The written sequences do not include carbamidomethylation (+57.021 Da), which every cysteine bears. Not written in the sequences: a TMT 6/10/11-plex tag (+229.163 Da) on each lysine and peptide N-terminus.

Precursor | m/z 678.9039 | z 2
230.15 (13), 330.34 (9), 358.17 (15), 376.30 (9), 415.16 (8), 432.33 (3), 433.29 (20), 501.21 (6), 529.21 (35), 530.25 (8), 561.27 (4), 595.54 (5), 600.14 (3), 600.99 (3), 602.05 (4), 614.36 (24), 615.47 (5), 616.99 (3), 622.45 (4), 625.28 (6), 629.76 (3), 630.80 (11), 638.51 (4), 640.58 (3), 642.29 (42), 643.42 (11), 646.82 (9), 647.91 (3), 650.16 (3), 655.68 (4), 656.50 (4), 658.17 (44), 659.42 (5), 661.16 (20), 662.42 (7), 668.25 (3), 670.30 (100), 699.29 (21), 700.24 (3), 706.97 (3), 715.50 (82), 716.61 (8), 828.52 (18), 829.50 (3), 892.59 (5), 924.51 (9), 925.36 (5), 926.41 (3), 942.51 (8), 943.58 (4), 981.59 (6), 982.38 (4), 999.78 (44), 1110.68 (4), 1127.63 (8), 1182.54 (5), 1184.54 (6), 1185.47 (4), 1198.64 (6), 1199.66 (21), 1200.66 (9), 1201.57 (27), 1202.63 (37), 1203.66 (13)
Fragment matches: y1 (376.30), y2 (433.29), y3 (561.27), y4 (658.17), y5 (715.50), y6 (828.52), y7 (942.51), y8 (999.78), b1 (358.17), b2 (415.16), b3 (529.21), b4 (642.29), b5 (699.29), b7 (924.51), b8 (981.59), b4-NH3 (625.28), a1 (330.34), a3 (501.21), a4 (614.36), precursor-H2O++ (670.30), b3 M+1 (530.25), b4 M+1 (643.42), b5 M+1 (700.24), y5 M+1 (716.61), y6 M+1 (829.50), b7 M+1 (925.36), y7 M+1 (943.58)
Match: QGNIGPQGK
Confidence in the match: 99%
Modifications: only the fixed ones | Formula: C53[13C]8H103N15[15N]2O17 | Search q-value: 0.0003 | Protein match: Pulmonary surfactant-associated protein D (SFTPD, P35247) | Residues: 126-134 | Order not shown by the fragments: none

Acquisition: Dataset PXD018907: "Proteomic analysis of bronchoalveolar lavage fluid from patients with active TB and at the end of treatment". Species: Homo sapiens. BALF supernatant filtered, concentrated, albumin/IgG depleted, acetone precipitated, FASP trypsin digestion, TMT 10-plex labelling, pooled, C18 StageTip high-pH fractionation (10 fractions); nanoLC C18, Orbitrap Fusion Lumos, positive DDA SPS-MS3. The sample: material: bronchoalveolar lavage fluid supernatant; mixed groups: active TB pretreatment and end of treatment in one TMT set; extract: albumin and IgG depleted, C18 StageTip fractionated peptides; fraction: fraction 4. The peptides result from digestion with trypsin. Recorded with CID fragmentation (instrument: Orbitrap Fusion Lumos). Fragment tolerance: 0.5 m/z.